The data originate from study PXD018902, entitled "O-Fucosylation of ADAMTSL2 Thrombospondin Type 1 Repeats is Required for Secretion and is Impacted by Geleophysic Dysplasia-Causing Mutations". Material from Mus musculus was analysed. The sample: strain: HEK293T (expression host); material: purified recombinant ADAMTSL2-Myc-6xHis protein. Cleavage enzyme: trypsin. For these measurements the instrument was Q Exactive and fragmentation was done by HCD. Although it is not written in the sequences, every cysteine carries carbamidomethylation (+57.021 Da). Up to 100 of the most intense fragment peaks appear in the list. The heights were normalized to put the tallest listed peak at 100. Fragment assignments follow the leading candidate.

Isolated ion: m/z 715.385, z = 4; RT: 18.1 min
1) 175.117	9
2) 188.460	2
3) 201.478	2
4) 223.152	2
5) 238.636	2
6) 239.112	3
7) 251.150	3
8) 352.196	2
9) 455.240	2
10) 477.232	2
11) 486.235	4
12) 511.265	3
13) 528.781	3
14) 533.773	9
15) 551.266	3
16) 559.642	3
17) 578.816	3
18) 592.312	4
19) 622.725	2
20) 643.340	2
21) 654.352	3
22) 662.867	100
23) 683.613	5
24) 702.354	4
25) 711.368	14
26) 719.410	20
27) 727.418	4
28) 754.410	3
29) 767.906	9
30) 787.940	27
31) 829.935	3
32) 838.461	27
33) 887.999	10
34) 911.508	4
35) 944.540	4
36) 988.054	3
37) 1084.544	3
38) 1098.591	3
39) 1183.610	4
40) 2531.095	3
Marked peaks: [(175.117, "y(1) +R"), (578.816, "y(10)++"), (662.867, "y(12)++ +PA"), (719.410, "y(13)++ +I"), (787.940, "y(14)++ +H"), (838.461, "y(15)++ +T"), (887.999, "y(16)++ +V"), (944.540, "y(17)++ +L"), (988.054, "y(18)++ +S"), (551.266, "b(5)"), (486.235, "b(9)++"), (1084.544, "b(10) +L"), (1183.610, "b(11) +V"), (592.312, "b(11)++"), (711.368, "b(13)++ +TH"), (767.906, "b(14)++ +I"), (654.352, "y(12)-NH3++"), (477.232, "b(9)-H2O++"), (533.773, "b(10)-H2O++"), (702.354, "b(13)-H2O++"), (223.152, "int. HL-CO"), (239.112, "int. TH"), (251.150, "int. HL"), (352.196, "int. THI")]
Possible peptides:
#1 KGNNHLGYSLVTHIPAGARDIQIVER	highly likely
Elemental formula: C125H204N40O37; Bonds covered: 10 of 25; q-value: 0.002; From protein: ADAMTS-like protein 2 (Adamtsl2, Q7TSK7); Protein positions: 222-247; Measured neutral mass: 2857.511 Da